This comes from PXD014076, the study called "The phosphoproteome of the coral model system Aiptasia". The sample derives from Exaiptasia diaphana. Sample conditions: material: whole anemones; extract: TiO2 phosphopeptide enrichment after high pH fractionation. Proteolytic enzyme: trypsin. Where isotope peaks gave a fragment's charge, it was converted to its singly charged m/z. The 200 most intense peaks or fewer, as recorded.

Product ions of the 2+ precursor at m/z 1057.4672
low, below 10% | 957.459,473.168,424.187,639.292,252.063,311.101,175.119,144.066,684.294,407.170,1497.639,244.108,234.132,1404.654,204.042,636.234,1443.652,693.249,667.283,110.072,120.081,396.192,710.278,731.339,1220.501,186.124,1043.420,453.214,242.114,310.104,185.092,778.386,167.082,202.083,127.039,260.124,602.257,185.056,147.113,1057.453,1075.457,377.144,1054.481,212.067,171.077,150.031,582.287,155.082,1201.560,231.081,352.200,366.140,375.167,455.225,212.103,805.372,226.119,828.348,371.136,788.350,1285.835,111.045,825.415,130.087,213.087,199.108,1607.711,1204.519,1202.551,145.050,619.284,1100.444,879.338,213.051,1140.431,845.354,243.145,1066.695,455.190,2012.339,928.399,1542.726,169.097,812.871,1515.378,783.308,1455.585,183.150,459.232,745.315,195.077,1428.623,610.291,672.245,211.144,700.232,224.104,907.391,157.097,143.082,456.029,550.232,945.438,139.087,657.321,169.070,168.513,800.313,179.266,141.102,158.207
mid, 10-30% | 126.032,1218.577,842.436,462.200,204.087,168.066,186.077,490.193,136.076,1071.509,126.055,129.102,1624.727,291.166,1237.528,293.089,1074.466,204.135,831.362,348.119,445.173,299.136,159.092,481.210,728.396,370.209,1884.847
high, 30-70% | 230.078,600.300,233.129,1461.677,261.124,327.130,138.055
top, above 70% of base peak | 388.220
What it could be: {"DNPYYGWFNDNKPDPSGK": "near certain"}
Modified residues: none; Bonds covered: 15 of 17; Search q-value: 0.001; Source protein: Thiaminase-2/PQQC domain-containing protein (A0A913XFS8); Position in protein: 190-207; Stretches of unproven order: D1-N2, P13-D14
Assignments: y1 +K at 147.113, y2 +G at 204.135, y3 +S at 291.166, y4 +P at 388.220, y6 +PD at 600.300, y7 +K at 728.396, y8 +N at 842.436, y9 +D at 957.459, y10 +N at 1071.509, y11 +F at 1218.577, y12 +W at 1404.654, y13 +G at 1461.677, y13 2+ at 731.339, y14 +Y at 1624.727, y14 2+ at 812.871, y16 +PY at 1884.847, b2 +DN at 230.078, b3 +P at 327.130, b4 +Y at 490.193, b6 +YG at 710.278, b8 +WF at 1043.420, y1-H2O at 129.102, y1-NH3 at 130.087, y2-H2O at 186.124, y4-H2O at 370.209, y6-H2O at 582.287, y8-NH3 at 825.415, y10-NH3 at 1054.481, y11-NH3 at 1201.560, y13-H2O at 1443.652, y14-NH3 at 1607.711, b2-H2O at 212.067, b2-NH3 at 213.051, b3-NH3 at 310.104, b4-NH3 at 473.168, b5-NH3 at 636.234, b6-NH3 at 693.249, b7-NH3 at 879.338, b9-NH3 at 1140.431, a2 at 202.083, a3 at 299.136, a4 at 462.200, int. PS-CO at 157.097, int. PS-H2O at 167.082, int. PS at 185.092, int. NP at 212.103, int. PD at 213.087, int. PSG-H2O at 224.104, int. PY-CO at 233.129, int. PSG at 242.114, int. NK at 243.145, int. GW at 244.108, int. PY at 261.124, int. NPY at 375.167, int. FND at 377.144, int. YGW at 407.170, int. PYY at 424.187, int. DNKP at 455.225, int. PYYG at 481.210, imm F at 120.081, imm Y at 136.076, imm W at 159.092, b2 13C at 231.081, int. PY-CO 13C at 234.132